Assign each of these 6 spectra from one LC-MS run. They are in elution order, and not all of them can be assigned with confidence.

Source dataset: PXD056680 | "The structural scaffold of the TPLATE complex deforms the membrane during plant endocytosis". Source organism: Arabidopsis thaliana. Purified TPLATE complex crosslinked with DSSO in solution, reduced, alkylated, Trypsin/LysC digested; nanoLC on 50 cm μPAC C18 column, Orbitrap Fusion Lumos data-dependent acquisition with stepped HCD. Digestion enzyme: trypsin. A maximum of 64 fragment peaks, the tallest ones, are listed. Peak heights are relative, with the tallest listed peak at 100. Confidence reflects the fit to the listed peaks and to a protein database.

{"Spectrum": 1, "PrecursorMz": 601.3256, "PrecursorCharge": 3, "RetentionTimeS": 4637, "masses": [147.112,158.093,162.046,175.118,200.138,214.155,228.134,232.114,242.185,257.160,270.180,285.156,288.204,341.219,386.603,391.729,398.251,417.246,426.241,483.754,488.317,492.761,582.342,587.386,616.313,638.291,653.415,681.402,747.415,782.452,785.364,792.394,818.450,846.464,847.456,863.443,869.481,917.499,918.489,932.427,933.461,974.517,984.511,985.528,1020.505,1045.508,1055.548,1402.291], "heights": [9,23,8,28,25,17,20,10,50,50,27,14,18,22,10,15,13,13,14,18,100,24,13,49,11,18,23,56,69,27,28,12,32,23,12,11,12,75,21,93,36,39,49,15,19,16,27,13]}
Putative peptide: [+57.0215]-ALRPSVTSDAC[+57.0215]VSLLR (0.65) / other (0.35)
Interpreted peaks: y_1-NH3 at 158.09 | y_1 at 175.12 | a_2 at 214.16 | y_2 at 288.20 | b_7²⁺ at 391.73 | b_3 at 398.25 | b_8-H2O²⁺ at 426.24 | b_9-H2O²⁺ at 483.75 | y_4 at 488.32 | b_9²⁺ at 492.76 | b_5 at 582.34 | y_5 at 587.39 | b_6 at 681.40 | y_6 at 747.42 | b_7 at 782.45 | y_7 at 818.45 | b_8 at 869.48 | b_9 at 984.51 | y_9 at 1020.51 | b_10 at 1055.55

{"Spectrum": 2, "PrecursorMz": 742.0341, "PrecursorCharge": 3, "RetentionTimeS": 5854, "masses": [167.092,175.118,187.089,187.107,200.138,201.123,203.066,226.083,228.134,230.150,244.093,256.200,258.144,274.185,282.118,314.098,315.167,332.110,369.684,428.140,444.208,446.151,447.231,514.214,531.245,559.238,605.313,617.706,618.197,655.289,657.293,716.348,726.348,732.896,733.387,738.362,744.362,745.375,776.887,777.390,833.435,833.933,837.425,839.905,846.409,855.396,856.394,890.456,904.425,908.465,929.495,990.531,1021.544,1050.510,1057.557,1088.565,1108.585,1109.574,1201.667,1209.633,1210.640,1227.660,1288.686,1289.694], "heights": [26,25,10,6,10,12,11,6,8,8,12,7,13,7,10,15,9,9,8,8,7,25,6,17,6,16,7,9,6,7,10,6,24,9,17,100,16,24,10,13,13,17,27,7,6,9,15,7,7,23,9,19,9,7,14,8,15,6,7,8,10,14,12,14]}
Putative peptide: DSENIIDVETSLAVPH[+57.0215]GGGTR (0.70) / other (0.30)
Interpreted peaks: y_1 at 175.12 | internal-NI-CO at 200.14 | internal-SL at 201.12 | b_2 at 203.07 | internal-EN-H2O at 226.08 | internal-NI at 228.13 | internal-EN at 244.09 | b_3-H2O at 314.10 | b_3 at 332.11 | y_7²⁺ at 369.68 | b_4-H2O at 428.14 | internal-SENI at 444.21 | b_4 at 446.15 | y_5 at 447.23 | b_5 at 559.24 | y_12²⁺ at 605.31 | b_6-NH3 at 655.29 | y_7 at 738.36 | y_15²⁺ at 776.89 | y_15²⁺ 13C at 777.39 | y_16²⁺ at 833.44 | y_16²⁺ 13C at 833.93 | y_8 at 837.43 | y_9-H2O at 890.46 | y_9 at 908.47 | y_10 at 1021.54 | y_11 at 1108.59 | y_12 at 1209.63 | y_12 13C at 1210.64

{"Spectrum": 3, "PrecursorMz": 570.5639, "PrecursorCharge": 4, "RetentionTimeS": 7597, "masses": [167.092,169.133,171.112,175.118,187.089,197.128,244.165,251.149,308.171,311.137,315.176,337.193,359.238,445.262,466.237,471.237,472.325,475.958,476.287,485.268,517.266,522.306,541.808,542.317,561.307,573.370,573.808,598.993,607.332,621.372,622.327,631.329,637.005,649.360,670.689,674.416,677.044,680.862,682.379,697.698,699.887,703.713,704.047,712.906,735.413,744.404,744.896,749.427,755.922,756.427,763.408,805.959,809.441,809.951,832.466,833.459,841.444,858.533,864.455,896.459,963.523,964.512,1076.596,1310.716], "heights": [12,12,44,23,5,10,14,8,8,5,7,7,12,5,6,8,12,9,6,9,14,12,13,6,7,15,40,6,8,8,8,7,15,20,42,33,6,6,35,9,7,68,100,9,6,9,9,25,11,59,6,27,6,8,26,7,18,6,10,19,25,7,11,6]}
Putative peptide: AVVTNLH[+57.0215]LLDLHM[+15.9949]QVSLFR (0.70) / other (0.30)
Interpreted peaks: b_2 at 171.11 | y_1 at 175.12 | b_5 at 485.27 | y_8²⁺ at 517.27 | y_4 at 522.31 | y_9-CH4SO²⁺ at 541.81 | y_9²⁺ at 573.81 | y_14³⁺ at 598.99 | y_5 at 621.37 | y_15³⁺ at 637.01 | y_16³⁺ at 670.69 | y_17³⁺ at 703.71 | y_17³⁺ 13C at 704.05 | y_12²⁺ at 744.40 | y_6 at 749.43 | y_13-CH4SO²⁺ at 809.44 | y_7-CH4SO at 832.47 | y_13²⁺ at 841.44 | y_7 at 896.46 | y_11-CH4SO at 1310.72

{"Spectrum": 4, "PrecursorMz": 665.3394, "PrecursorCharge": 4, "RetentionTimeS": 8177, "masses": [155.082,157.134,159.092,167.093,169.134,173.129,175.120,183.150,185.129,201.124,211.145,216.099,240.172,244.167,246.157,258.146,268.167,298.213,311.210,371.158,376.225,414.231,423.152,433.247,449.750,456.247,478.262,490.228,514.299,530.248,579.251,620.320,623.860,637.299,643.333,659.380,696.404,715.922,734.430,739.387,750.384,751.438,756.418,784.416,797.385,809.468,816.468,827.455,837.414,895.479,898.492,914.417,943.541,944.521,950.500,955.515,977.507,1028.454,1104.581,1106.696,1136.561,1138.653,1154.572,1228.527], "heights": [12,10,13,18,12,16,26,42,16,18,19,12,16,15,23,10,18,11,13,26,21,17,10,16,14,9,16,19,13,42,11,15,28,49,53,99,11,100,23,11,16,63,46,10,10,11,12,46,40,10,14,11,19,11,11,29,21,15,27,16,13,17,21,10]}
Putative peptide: TNLH[+57.0215]EFDNEALAFRPILGSMLGR (0.30) / TNLHE[+57.0215]FDNEALAFRPILGSMLGR (0.05) / other (0.65)
Interpreted peaks for the first candidate: y_1 at 175.12 | b_2 at 216.10 | internal-LGS at 258.15 | b_9²⁺ at 579.25 | y_6 at 620.32 | y_11²⁺ at 623.86 | y_12²⁺ at 659.38 | y_13²⁺ at 715.92 | y_14²⁺ at 751.44 | y_9 at 943.54 | b_8 at 1028.45 | b_10 at 1228.53

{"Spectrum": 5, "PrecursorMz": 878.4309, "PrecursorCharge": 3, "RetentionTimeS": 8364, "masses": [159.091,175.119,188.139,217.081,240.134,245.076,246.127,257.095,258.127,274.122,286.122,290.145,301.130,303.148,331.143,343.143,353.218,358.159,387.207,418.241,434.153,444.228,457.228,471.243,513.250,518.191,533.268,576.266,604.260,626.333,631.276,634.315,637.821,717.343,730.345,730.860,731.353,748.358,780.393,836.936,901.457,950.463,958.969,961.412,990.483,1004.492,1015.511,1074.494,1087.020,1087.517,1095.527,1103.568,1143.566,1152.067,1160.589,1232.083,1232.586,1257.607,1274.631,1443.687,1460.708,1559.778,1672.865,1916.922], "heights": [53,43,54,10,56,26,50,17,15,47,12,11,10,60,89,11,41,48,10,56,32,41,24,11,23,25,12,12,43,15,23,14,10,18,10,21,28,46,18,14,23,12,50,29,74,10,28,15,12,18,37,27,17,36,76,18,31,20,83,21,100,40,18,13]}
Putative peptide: [+57.0215]-IC[+57.0215]LC[+57.0215]LDEIVWNGLLENTDKDR (0.80) / other (0.20)
Interpreted peaks: imm(W) at 159.09 | y_1 at 175.12 | internal-TD at 217.08 | internal-DE at 245.08 | internal-C[+57.0215]L-CO at 246.13 | internal-C[+57.0215]L at 274.12 | y_2 at 290.15 | internal-WN at 301.13 | a_2 at 303.15 | b_2 at 331.14 | internal-LDE at 358.16 | internal-LC[+57.0215]L at 387.21 | y_3 at 418.24 | internal-C[+57.0215]LC[+57.0215] at 434.15 | b_3 at 444.23 | internal-DEIV at 457.23 | internal-LDEI at 471.24 | internal-C[+57.0215]LDE at 518.19 | y_4 at 533.27 | a_4 at 576.27 | b_4 at 604.26 | y_5 at 634.32 | y_11²⁺ at 637.82 | b_5 at 717.34 | y_6-H2O at 730.35 | y_12²⁺ at 730.86 | y_6 at 748.36 | y_13²⁺ at 780.39 | y_14²⁺ at 836.94 | y_15²⁺ at 901.46 | y_16-NH3²⁺ at 950.46 | y_16²⁺ at 958.97 | b_7 at 961.41 | y_8 at 990.48 | y_17²⁺ at 1015.51 | b_8 at 1074.49 | y_18-NH3²⁺ at 1087.02 | y_18-NH3²⁺ 13C at 1087.52 | y_18²⁺ at 1095.53 | y_9 at 1103.57 | y_10-NH3 at 1143.57 | y_19²⁺ at 1152.07 | y_10 at 1160.59 | y_20²⁺ at 1232.08 | y_20²⁺ 13C at 1232.59 | y_11-NH3 at 1257.61 | y_11 at 1274.63 | y_12-NH3 at 1443.69 | y_12 at 1460.71 | y_13 at 1559.78 | y_14 at 1672.87 | y_16 at 1916.92

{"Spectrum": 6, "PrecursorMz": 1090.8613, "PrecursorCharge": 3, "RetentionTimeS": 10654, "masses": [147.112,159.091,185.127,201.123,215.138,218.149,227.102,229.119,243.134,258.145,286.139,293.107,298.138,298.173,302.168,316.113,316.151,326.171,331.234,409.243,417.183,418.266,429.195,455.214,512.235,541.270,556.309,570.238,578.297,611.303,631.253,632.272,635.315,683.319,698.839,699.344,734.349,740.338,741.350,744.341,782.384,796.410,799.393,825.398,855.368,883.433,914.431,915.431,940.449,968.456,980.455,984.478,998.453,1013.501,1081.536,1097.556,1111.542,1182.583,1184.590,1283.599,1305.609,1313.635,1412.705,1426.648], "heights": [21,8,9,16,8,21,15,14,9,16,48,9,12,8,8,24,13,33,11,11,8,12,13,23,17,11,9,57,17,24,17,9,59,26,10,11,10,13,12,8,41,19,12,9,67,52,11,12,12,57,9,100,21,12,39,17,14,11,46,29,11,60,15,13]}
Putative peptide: [+57.0215]-LDPEVEDILSDIAEDFVESITTFGC[+57.0215]SLAK (0.50) / LDPE[+57.0215]VEDILSDIAEDFVESITTFGC[+57.0215]SLAK (0.15) / LD[+57.0215]PEVEDILSDIAEDFVESITTFGC[+57.0215]SLAK (0.05) / other (0.30)
Interpreted peaks for the first candidate: y_1 at 147.11 | internal-IA at 185.13 | y_2-NH3 at 201.12 | internal-IT at 215.14 | y_2 at 218.15 | internal-PE at 227.10 | internal-EV at 229.12 | a_2 at 258.15 | b_2 at 286.14 | internal-LSD-H2O at 298.14 | internal-SIT at 302.17 | internal-AED at 316.11 | internal-LSD at 316.15 | internal-PEV at 326.17 | y_3 at 331.23 | y_4 at 418.27 | internal-DIAE at 429.20 | internal-PEVE at 455.21 | b_4 at 512.24 | internal-PEVED at 570.24 | y_5 at 578.30 | b_5 at 611.30 | y_6 at 635.32 | internal-PEVEDI at 683.32 | b_6 at 740.34 | y_7 at 782.38 | b_7 at 855.37 | y_8 at 883.43 | b_8 at 968.46 | y_9 at 984.48 | b_9 at 1081.54 | y_10 at 1097.56 | y_11 at 1184.59 | b_11 at 1283.60 | y_12 at 1313.64 | y_13 at 1412.71